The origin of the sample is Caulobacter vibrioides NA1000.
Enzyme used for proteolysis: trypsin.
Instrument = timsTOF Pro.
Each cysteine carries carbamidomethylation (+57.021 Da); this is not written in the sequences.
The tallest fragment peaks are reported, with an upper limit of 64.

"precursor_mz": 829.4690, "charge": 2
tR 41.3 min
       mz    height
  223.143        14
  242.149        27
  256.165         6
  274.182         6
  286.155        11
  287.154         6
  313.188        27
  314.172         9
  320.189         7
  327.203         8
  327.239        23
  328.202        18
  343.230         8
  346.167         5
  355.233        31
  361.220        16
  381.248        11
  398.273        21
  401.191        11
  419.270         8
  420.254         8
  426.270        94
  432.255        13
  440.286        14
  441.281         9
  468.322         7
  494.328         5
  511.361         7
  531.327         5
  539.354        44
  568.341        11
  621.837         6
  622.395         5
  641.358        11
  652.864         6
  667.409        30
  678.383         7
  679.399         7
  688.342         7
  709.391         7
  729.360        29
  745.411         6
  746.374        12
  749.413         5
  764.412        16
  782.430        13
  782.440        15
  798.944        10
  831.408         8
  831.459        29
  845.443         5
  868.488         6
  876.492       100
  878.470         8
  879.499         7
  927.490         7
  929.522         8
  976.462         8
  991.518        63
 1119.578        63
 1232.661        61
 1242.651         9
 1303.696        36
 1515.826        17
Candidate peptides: {"AAVLALQDPTFVASVR": "99%"}
Modifications: none
Molecular formula: C75H124N20O22
Calculated mass: 1656.9199 Da
Share of listed intensity explained: 61%
Source protein: Uncharacterized protein (CCNA_00519, A0A0H3C615)
Taxon: Caulobacter vibrioides
Termini: one end was not made by the enzyme
Order not fixed by the main ion series: A1-V3, T10-F11, S14-R16
Peak labels: b3 (242.149), int(ALQ) (313.188), a4 (327.239), b4 (355.233), y3 (361.220), a5 (398.273), b5 (426.270), y4 (432.255), a6 (511.361), y5 (531.327), b6 (539.354), b7 (667.409), b8 (782.440), y8 (876.492), b9 (879.499), y9 (991.518), y10 (1119.578), y11 (1232.661), y12 (1303.696)